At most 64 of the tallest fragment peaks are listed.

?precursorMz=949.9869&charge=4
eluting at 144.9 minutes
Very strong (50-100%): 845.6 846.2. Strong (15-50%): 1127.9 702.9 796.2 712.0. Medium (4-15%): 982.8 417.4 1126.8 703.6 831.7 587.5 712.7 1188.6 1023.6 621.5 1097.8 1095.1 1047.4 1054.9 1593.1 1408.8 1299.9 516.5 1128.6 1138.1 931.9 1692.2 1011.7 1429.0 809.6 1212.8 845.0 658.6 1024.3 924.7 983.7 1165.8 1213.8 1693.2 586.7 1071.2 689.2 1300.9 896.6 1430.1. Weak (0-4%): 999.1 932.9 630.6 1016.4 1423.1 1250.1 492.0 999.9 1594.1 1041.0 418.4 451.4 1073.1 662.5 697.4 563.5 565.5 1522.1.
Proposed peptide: [TMTpro]-IHC[Carbamidomethyl]NITESYPAVPPIWSVESDDPNLAAVLER
Assignment confidence: confident
Mods: a TMTpro tag on the N-terminus and carbamidomethylation on C3
Elemental formula: C163[13C]7H263N41[15N]2O53S
Theoretical neutral mass: 3795.9103 Da
Explained intensity: 42%
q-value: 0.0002
Protein: Ubiquitin-conjugating enzyme E2 Q1 (UBE2Q1, Q7Z7E8)
Precursor neutral mass: 3795.918 Da
Peak annotations: 417.4 y3; 492.0 y9^2; 516.5 y4; 587.5 y5; 621.5 b8-H2O^2; 630.6 b8^2; 658.6 y6; 712.0 b9^2; 796.2 b11^2; 845.6 b12^2; 924.7 b5-H2O; 982.8 y9; 983.7 y9+i; 1054.9 y19^2; 1097.8 y10; 1126.8 b17-H2O^2; 1212.8 y11; 1213.8 y11+i; 1299.9 y12; 1300.9 y12+i

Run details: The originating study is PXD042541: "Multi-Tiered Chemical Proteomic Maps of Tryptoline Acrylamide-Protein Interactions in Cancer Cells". The material is from Homo sapiens. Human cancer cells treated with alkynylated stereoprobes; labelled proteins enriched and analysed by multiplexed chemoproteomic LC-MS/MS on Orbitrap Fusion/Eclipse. Sample details: strain: Ramos; material: cells. For digestion, trypsin was used. Fragmentation mode: CID. Fragment masses are of low resolution, good to about 0.5 m/z.